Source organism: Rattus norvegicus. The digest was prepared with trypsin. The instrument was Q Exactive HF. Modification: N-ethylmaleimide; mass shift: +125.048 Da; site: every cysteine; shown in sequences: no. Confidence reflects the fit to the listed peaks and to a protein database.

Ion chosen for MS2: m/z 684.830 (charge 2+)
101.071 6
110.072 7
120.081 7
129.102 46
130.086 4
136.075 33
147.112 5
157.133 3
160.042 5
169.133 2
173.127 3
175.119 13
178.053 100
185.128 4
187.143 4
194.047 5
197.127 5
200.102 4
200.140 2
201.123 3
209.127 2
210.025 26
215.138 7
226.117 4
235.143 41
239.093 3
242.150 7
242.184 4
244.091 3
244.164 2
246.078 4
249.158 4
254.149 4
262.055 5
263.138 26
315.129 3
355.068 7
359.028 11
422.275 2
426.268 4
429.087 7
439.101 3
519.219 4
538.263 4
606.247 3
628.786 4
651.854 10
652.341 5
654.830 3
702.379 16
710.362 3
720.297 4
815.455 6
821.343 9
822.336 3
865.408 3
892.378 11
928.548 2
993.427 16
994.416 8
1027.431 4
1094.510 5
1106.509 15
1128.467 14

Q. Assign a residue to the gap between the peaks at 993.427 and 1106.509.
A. The step is 113.082; leucine or isoleucine (L/I) has residue mass 113.084 and matches it.

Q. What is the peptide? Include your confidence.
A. YVITATNSCGSK (0.99)

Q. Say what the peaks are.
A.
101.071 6 ?
110.072 7 ?
120.081 7 ?
129.102 46 y1-18
130.086 4 y1-17
136.075 33 immonium Y
147.112 5 y1
157.133 3 ?
160.042 5 ?
169.133 2 ?
173.127 3 ?
175.119 13 ?
178.053 100 ?
185.128 4 ?
187.143 4 ?
194.047 5 ?
197.127 5 ?
200.102 4 ?
200.140 2 ?
201.123 3 ?
209.127 2 ?
210.025 26 ?
215.138 7 ?
226.117 4 ?
235.143 41 a2
239.093 3 ?
242.150 7 ?
242.184 4 ?
244.091 3 ?
244.164 2 ?
246.078 4 ?
249.158 4 ?
254.149 4 ?
262.055 5 ?
263.138 26 b2
315.129 3 ?
355.068 7 ?
359.028 11 ?
422.275 2 ?
426.268 4 ?
429.087 7 ?
439.101 3 ?
519.219 4 y4
538.263 4 ?
606.247 3 y5
628.786 4 ?
651.854 10 ?
652.341 5 ?
654.830 3 ?
702.379 16 ?
710.362 3 ?
720.297 4 y6
815.455 6 ?
821.343 9 y7
822.336 3 ?
865.408 3 ?
892.378 11 y8
928.548 2 ?
993.427 16 y9
994.416 8 ?
1027.431 4 ?
1094.510 5 ?
1106.509 15 y10
1128.467 14 ?

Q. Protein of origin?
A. Titin (Ttn, A0A8I5ZUN3), residues 15499 to 15510 (other genes whose proteins hold it: 1).

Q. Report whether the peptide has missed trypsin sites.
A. Zero.

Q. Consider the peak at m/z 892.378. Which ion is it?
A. Ion y8 is the peak at m/z 892.378: the last 8 residues (ATNSCGSK), charge 1+.

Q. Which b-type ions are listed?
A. b2.